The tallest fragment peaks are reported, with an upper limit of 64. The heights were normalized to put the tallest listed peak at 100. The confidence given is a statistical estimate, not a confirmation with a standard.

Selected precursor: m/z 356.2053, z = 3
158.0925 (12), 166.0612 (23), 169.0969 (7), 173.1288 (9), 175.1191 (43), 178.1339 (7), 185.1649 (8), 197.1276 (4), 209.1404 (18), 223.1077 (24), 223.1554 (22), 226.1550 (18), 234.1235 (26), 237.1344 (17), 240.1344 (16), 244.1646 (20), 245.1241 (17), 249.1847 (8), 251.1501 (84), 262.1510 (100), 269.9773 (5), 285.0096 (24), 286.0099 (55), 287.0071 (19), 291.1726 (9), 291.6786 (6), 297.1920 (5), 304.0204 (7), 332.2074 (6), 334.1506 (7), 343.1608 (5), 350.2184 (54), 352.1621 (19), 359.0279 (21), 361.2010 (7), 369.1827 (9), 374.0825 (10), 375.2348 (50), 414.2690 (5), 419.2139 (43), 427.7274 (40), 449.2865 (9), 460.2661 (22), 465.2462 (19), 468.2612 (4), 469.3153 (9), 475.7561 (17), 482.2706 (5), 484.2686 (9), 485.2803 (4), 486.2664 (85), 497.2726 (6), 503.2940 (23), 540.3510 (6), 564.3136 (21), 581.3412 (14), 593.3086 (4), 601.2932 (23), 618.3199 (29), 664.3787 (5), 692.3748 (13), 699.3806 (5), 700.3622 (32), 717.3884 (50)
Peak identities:
mz,ion
175.1191,y1
262.1510,y2
375.2348,y3
503.2940,y4
618.3199,y5
717.3884,y6
427.7274,y7 2+
484.2686,y8 2+
350.2184,b3
449.2865,b4
564.3136,b5
692.3748,b6
158.0925,y1-NH3
245.1241,y2-NH3
485.2803,y4-H2O
486.2664,y4-NH3
601.2932,y5-NH3
699.3806,y6-H2O
700.3622,y6-NH3
419.2139,y7-NH3 2+
475.7561,y8-NH3 2+
332.2074,b3-H2O
185.1649,a2
664.3787,a6
209.1404,int(HV-CO)
223.1554,int(LH-CO)
237.1344,int(HV)
251.1501,int(LH)
343.1608,int(VDQ)
352.1621,int(HVD)
465.2462,int(LHVD)
Peptide: VLHVDQLSR [very strong]
Formula: C46H79N15O14
Theoretical neutral mass: 1065.5931 Da
Precursor error: +0.9 ppm
Explained intensity: 67%
Bond coverage: 8 of 8
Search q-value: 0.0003
Measured neutral mass: 1065.594 Da
Order not shown by the fragments: none

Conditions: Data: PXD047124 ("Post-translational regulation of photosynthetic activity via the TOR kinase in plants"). Source organism: Nicotiana benthamiana. Conditions of this sample: material: leaf. Proteins were cut into peptides with trypsin. The peptide ions were fragmented by HCD; the mass spectrometer was Q Exactive.